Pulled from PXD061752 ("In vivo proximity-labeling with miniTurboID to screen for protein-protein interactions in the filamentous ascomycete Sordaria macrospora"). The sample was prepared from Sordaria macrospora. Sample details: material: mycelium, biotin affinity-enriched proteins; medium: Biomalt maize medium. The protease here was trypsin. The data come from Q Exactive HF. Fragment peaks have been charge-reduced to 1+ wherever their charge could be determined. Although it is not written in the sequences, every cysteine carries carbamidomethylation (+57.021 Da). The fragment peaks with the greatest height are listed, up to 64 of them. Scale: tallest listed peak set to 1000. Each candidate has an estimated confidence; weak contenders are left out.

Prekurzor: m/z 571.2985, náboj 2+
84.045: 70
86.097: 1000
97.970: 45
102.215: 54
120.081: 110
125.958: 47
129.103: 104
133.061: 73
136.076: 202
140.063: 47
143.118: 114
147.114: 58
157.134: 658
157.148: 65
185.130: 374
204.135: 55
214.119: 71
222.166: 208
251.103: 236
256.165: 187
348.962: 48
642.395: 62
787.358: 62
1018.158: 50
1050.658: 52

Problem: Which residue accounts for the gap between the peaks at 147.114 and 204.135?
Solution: A gap of 57.021 fits glycine (G), residue mass 57.021.

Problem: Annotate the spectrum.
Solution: y(1) +K at 147.114, y(2) +G at 204.135, y(7) at 787.358, b(2) +AL at 185.130, b(3) +A at 256.165, y(1)-H2O at 129.103, a(2) at 157.134, imm. L/I at 86.097, imm. F at 120.081, imm. Y at 136.076

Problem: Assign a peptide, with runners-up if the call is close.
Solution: {"ALAVTFGYDGK": 0.99}

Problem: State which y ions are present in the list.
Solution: y1, y2 and y7.

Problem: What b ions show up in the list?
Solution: b2 and b3.

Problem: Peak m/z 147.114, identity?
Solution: m/z 147.114 is identified as y(1), representing the last residue (K), charge 1+.